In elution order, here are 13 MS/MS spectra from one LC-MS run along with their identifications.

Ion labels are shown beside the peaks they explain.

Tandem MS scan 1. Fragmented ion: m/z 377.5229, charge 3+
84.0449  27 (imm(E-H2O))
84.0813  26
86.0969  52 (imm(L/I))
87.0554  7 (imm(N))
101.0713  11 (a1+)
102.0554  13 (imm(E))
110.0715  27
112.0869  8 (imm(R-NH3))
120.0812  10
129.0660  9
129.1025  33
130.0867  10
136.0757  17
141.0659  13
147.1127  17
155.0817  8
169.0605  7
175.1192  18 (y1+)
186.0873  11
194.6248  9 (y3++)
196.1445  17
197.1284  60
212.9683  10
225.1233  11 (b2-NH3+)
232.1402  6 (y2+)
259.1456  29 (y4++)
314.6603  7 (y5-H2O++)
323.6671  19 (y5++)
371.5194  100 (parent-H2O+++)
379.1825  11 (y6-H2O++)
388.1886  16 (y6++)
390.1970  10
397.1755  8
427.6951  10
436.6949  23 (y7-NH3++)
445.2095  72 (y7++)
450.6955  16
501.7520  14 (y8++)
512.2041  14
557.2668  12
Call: QLNEEERGR (almost certain, 99%)
Precursor neutral mass: 1129.547 Da

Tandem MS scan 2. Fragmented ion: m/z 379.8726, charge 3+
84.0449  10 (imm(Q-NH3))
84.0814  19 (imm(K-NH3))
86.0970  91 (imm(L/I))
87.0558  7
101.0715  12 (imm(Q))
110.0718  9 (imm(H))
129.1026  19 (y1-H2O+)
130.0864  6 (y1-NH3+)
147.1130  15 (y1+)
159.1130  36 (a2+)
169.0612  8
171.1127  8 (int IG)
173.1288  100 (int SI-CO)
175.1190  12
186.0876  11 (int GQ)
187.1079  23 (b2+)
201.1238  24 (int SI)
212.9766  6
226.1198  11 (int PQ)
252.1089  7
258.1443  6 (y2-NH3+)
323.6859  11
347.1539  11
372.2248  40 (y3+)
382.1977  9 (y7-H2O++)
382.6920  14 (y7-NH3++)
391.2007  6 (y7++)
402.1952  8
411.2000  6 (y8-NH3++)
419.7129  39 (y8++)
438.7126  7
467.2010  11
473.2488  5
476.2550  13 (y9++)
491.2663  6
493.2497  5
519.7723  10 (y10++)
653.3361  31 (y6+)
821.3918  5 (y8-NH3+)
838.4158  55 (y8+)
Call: VSIGQGSHPQK (almost certain, 99%)
Precursor neutral mass: 1136.596 Da

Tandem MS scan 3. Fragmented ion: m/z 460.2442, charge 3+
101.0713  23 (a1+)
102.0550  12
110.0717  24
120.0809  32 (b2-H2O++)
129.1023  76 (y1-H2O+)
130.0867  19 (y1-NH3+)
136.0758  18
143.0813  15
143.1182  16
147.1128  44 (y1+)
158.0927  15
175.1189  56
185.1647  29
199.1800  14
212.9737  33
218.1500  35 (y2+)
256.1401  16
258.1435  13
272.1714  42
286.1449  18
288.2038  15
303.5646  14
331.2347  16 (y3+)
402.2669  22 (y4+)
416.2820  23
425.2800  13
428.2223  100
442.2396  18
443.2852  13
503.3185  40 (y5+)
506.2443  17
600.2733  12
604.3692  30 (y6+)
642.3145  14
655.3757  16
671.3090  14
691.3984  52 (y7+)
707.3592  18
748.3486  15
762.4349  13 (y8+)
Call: QKGDTSASTTALAK (almost certain, 99%)
Precursor neutral mass: 1377.711 Da

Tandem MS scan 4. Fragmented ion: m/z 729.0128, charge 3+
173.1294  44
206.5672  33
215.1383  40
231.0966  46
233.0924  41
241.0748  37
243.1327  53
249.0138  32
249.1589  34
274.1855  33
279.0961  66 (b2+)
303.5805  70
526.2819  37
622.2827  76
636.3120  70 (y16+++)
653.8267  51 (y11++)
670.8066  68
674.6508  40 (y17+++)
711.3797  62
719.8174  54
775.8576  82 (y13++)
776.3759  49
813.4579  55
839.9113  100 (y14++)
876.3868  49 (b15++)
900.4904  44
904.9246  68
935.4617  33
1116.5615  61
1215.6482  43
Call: YDVEKDEPIRDGNGYC[+71.0371]IK (highly likely, 90%)
Precursor neutral mass: 2184.017 Da

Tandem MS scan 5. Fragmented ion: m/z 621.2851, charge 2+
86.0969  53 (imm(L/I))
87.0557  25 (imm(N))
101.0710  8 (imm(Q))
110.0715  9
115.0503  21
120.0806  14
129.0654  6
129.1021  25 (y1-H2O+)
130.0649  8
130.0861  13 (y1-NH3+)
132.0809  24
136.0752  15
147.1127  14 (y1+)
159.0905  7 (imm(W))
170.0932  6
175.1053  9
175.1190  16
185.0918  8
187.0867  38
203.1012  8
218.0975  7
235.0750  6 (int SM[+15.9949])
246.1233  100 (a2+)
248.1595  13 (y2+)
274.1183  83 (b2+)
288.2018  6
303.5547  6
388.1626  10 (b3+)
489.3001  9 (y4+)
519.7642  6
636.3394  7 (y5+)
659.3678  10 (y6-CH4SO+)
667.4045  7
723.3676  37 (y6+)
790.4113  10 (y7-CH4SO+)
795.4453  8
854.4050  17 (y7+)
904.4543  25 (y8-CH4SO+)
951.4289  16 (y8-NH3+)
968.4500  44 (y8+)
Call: SWNMSM[+15.9949]LQTK (almost certain, 99%)
Precursor neutral mass: 1240.556 Da

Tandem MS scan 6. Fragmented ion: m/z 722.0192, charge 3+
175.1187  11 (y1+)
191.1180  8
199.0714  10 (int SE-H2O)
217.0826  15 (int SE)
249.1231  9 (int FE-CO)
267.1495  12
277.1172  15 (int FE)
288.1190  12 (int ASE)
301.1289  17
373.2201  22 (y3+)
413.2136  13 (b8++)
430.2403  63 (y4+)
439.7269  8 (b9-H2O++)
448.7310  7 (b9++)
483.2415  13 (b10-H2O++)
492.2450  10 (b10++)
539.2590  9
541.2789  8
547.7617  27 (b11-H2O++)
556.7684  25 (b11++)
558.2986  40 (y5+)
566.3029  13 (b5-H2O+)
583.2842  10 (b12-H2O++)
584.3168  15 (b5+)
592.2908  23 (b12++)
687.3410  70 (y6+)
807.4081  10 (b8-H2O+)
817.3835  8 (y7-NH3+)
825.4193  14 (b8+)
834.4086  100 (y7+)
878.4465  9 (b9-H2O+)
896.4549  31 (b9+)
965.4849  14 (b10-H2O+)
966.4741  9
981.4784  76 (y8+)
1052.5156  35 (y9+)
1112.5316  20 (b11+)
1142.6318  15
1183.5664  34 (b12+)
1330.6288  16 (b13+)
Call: ENLRAPGSASEAFFEQGPTR (almost certain, 99%)
Precursor neutral mass: 2163.036 Da

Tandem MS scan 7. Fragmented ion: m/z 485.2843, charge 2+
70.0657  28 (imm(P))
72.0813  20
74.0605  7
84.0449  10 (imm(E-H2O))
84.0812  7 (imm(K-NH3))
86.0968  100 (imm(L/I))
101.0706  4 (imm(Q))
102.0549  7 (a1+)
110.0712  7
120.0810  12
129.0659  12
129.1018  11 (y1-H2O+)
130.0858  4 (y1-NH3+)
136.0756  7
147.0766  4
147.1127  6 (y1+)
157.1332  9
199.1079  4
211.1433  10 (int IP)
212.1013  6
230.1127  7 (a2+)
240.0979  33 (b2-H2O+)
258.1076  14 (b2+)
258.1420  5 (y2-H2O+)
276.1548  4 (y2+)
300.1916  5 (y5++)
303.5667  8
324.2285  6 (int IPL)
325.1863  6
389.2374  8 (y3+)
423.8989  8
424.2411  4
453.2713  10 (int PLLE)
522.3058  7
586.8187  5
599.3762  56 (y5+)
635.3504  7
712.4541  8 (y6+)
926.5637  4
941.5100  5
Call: EQIPLLEK (almost certain, 99%)
Precursor neutral mass: 968.554 Da

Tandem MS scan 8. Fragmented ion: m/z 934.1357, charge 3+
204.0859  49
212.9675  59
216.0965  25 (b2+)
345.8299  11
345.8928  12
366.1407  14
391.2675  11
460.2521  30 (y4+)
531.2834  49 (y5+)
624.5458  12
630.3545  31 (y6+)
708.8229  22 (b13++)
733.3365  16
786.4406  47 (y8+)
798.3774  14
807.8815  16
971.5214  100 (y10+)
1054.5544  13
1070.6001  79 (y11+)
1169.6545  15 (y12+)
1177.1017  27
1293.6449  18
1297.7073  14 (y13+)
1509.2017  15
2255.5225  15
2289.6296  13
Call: QSPESESSKLEDVSQVVGQGVVAGQQK (highly likely, 90%)
Precursor neutral mass: 2799.385 Da

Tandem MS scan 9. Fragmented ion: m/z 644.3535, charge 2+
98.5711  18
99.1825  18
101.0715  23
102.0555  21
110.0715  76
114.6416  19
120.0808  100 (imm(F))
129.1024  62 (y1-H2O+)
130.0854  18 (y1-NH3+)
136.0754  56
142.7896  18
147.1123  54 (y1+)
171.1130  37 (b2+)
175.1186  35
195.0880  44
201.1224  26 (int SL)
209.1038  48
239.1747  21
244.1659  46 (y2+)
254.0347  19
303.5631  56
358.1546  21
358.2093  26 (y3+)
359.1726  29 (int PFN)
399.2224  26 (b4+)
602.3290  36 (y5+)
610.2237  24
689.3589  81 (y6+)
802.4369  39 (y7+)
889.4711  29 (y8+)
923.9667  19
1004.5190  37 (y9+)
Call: LGLDSLSPFNPK (almost certain, 99%)
Precursor neutral mass: 1286.692 Da

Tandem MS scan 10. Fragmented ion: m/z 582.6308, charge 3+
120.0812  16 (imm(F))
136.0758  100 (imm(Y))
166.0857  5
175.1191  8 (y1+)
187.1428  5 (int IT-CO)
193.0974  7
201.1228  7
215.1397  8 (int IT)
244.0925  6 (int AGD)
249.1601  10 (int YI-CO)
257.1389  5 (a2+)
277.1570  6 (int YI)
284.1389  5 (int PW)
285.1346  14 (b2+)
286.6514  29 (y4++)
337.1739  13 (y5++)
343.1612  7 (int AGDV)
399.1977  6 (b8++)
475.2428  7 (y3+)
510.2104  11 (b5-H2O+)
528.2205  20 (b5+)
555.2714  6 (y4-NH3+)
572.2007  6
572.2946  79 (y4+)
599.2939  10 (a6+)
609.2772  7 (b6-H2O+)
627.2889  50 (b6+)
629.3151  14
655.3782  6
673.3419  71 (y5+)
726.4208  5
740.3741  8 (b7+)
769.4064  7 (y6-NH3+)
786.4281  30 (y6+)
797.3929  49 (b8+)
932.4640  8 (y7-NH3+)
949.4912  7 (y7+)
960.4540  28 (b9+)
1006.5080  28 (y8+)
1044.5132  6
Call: HFAGDVLGYITPWNR (almost certain, 99%)
Precursor neutral mass: 1744.871 Da

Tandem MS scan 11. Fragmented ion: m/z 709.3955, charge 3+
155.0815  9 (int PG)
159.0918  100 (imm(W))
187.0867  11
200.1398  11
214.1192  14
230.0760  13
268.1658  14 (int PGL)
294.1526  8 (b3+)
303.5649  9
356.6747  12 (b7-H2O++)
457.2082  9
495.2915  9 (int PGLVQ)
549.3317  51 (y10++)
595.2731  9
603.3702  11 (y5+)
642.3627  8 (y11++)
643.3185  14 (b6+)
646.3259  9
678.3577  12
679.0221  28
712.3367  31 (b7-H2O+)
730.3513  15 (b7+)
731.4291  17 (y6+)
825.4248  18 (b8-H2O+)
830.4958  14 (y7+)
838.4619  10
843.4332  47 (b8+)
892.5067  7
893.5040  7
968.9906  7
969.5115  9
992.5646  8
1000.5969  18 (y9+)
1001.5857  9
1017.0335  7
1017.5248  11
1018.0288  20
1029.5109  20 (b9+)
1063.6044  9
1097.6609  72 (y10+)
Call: HGVSYVSLWPGLVQTELLK (almost certain, 99%)
Precursor neutral mass: 2125.165 Da

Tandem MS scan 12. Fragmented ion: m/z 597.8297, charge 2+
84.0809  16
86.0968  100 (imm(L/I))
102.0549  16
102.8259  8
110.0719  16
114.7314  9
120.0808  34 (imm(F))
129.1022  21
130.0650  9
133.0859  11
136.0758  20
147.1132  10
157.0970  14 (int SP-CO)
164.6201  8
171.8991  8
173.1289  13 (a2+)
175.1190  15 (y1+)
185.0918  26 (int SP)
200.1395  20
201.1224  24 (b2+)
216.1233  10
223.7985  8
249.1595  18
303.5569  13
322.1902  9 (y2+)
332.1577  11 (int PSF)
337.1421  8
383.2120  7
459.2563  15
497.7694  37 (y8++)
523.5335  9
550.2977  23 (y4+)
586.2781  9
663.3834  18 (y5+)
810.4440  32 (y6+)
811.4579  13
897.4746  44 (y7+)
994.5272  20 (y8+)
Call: LSPSFIDLFR (almost certain, 99%)
Precursor neutral mass: 1193.645 Da

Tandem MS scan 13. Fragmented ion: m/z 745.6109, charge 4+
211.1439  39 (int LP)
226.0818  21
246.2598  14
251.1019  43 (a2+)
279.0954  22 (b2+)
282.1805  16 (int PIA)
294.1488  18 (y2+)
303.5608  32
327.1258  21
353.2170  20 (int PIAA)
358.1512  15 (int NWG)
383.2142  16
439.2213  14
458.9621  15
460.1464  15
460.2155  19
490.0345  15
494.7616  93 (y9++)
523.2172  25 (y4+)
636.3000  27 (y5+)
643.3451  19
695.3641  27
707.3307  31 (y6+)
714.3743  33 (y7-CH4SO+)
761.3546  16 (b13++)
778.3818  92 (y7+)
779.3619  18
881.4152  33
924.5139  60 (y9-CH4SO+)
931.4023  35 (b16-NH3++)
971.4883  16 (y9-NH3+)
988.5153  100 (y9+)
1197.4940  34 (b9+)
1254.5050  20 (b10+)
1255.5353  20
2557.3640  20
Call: DYLM[+15.9949]STHFWGPVANWGLPIAAINDM[+15.9949]K (highly likely, 90%)
Precursor neutral mass: 2978.414 Da

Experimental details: The sample was taken from Bos taurus. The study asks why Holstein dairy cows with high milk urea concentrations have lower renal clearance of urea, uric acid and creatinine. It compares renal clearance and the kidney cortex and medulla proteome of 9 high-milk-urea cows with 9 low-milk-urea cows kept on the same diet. Experimental condition: strain: German Holstein; material: kidney cortex and medulla; medium: total mixed ration, 15% crude protein. The digesting enzyme was trypsin. Instrument = Q Exactive HF.